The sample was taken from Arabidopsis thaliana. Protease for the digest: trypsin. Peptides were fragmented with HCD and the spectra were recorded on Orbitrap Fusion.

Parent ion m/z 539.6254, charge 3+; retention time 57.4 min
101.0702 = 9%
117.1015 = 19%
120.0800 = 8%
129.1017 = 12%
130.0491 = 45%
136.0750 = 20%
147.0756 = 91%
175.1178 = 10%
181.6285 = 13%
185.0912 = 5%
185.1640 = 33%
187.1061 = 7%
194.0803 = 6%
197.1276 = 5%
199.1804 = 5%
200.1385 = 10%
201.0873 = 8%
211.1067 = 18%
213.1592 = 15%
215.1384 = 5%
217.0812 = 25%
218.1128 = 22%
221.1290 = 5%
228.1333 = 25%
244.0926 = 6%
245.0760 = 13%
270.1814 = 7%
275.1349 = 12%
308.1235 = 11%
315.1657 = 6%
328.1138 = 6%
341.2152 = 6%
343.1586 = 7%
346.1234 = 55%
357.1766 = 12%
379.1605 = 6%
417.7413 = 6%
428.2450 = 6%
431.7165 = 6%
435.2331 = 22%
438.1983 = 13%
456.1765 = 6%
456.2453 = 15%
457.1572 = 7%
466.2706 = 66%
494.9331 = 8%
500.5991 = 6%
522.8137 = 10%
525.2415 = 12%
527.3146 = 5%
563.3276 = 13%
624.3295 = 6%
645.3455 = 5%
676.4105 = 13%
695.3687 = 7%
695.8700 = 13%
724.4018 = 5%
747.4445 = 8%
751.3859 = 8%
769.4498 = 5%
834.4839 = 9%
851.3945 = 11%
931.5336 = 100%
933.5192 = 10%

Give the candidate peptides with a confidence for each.
VQTDEIPSAIKPYR
Confidence: firm, 99%

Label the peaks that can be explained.
y8 931.53 | y8 2+ 466.27 | TDE internal 346.12 | b2 228.13 | y3 435.23 | imm Y 136.08 | b2-NH3 211.11 | y4 563.33 | y5 676.41 | y1 175.12 | y9 2+ 522.81 | a2 200.14 | y7 834.48 | imm Q 101.07 | y6 747.44 | y12 2+ 695.37 | TDE-H2O internal 328.11 | y7 2+ 417.74

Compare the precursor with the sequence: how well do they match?
Calculation gives m/z 539.6263, hence an error of -1.6 ppm.

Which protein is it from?
Large ribosomal subunit protein uL10c (RPL10, Q9FY50), residues 124 to 137 (shared; other genes: 1).